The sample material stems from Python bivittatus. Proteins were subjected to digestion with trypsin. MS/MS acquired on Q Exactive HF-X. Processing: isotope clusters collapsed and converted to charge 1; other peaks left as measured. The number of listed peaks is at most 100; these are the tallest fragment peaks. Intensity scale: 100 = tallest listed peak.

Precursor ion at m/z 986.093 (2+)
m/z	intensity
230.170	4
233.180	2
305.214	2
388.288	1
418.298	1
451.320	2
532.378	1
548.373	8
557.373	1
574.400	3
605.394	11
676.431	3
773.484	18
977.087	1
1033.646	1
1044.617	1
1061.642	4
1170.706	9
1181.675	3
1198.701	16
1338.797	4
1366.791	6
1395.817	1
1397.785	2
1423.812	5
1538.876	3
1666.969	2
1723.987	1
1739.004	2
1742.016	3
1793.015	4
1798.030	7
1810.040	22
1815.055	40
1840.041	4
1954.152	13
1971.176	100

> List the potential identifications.
1. [TMTpro]-LRPLYNHPAGPK[TMTpro] (almost certain, 99%)

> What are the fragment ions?
1971.176 [p]; 773.484 [y_5]; 1198.701 [b_7]; 605.394 [y_3]; 1170.706 [a_7]; 548.373 [y_2]; 1366.791 [b_9]; 1423.812 [b_10]; 1061.642 [b_6]; 1338.797 [a_9]; 574.400 [b_2]; 676.431 [y_4]; 1181.675 [b_7-NH3]; 1397.785 [y_10]; 451.320 [y_1]; 305.214 [cleaved tag]; 557.373 [b_2-NH3]; 1395.817 [a_10]; 977.087 [p-H2O++]; 418.298 [b_1]; 1044.617 [b_6-NH3]; 1033.646 [a_6]